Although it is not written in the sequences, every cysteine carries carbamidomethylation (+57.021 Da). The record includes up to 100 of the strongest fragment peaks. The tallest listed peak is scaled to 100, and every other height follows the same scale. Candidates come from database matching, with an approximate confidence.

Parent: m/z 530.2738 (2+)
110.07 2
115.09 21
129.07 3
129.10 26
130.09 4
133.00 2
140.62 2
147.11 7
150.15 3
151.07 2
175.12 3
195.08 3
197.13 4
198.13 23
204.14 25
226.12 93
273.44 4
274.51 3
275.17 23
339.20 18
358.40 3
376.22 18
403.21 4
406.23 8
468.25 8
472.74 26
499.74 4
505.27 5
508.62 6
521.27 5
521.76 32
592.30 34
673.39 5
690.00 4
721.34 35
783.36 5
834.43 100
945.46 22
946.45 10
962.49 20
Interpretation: PQLESETAGK
Estimated confidence: almost certain
Also possible: none found
PTMs: none
Formula: C44H74N12O18
Precursor mass error: +8.2 ppm
Intensity explained: 82%
Cleavages seen: 8 of 9
Measured neutral mass: 1058.533 Da
Marked peaks:
y1 147.11
y2 204.14
y3 275.17
y4 376.22
y6 592.30
y7 721.34
y8 834.43
y9 962.49
b2 226.12
b3 339.20
b4 468.25
y1-H2O 129.10
y1-NH3 130.09
y9-NH3 945.46
y9-H2O++ 472.74
a2 198.13
p-NH3++ 521.76
AG internal 129.07

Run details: The sample material stems from Homo sapiens. Precursors were fragmented using HCD.